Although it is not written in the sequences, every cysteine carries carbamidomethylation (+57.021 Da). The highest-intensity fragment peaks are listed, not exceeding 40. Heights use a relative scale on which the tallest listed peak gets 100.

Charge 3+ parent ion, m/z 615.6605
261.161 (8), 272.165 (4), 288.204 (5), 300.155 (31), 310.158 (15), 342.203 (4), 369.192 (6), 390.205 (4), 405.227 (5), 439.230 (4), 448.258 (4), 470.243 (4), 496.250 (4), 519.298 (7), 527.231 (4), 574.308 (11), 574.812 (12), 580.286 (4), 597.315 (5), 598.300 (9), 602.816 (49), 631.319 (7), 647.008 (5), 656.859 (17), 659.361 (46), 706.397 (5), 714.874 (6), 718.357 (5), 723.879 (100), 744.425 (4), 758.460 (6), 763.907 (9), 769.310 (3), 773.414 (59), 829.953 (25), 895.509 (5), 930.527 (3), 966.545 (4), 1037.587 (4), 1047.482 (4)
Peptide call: GELVEIGGGFRVPEVMR, probability 0.99
Chemical formula: C81H133N23O24S | Theoretical neutral mass: 1843.9615 Da | Error: -1.0 ppm | Taxon: Myxococcus xanthus | Observed mass: 1843.960 Da | Residues the ladder does not order: G1-E2, G8-V12, P13-E14, V15-R17
Fragment assignments: b3 (300.16) | int(ELV) (342.20) | y3 (405.23) | y10(2+) (574.31) | y10(2+) isotope (574.81) | y11(2+) (602.82) | y5 (631.32) | y12(2+) (659.36) | y13-H2O(2+) (714.87) | y13(2+) (723.88) | y14(2+) (773.41) | y15(2+) (829.95)

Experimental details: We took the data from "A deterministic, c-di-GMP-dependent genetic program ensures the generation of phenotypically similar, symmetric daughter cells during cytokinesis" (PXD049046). Origin (species): Myxococcus xanthus. Experimental condition: material: cells; treatment: biotin 100 µM and cephalexin 35 µg/ml; time: 4 h; medium: 1% CTT liquid medium; extract: streptavidin enrichment of biotinylated proteins, on-bead tryptic digest. Protease for the digest: trypsin. Spectra from Orbitrap Exploris 480, fragmentation method HCD.